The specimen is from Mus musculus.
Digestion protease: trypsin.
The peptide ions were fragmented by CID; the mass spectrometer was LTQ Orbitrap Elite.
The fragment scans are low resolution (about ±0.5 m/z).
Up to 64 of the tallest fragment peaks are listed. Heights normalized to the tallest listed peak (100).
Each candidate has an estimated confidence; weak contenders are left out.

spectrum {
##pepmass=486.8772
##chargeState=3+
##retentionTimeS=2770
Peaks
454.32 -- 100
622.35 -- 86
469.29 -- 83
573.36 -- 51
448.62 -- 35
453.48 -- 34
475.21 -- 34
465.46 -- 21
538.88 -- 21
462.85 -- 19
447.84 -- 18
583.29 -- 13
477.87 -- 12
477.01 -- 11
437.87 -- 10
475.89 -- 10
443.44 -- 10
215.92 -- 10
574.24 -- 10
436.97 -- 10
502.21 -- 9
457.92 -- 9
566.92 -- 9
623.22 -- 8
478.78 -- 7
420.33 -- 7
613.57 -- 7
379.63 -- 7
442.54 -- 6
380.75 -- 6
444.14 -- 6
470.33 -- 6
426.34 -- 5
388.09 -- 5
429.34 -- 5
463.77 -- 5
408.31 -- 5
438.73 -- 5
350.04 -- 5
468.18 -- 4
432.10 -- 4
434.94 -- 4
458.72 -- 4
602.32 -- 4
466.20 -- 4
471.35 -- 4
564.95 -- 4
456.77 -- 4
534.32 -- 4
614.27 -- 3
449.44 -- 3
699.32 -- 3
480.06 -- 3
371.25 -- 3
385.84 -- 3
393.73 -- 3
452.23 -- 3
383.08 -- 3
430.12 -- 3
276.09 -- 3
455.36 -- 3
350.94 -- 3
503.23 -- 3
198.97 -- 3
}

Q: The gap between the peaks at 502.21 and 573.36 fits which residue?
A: Between the peaks lies a gap of 71.15, matching alanine (A), for which the residue mass is 71.04.

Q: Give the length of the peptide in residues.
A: 12 residues long.

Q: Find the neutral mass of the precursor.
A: That works out to 1457.610 Da: (m/z − 1.00728) × 3.

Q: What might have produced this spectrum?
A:
  SQS[Phospho]FNNQAFHAK (0.90)
  S[Phospho]QSFNNQAFHAK (0.05)
These differ only in where the modification sits.

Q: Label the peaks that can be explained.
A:
b2	215.92
b3	383.08
b4-H3PO4	432.10
b7++	443.44
parent-H3PO4+++	454.32
y11+++	457.92
y8++	465.46
y4	502.21
y4 M+1	503.23
y9++	538.88
y5	573.36
y5 M+1	574.24
y10++	622.35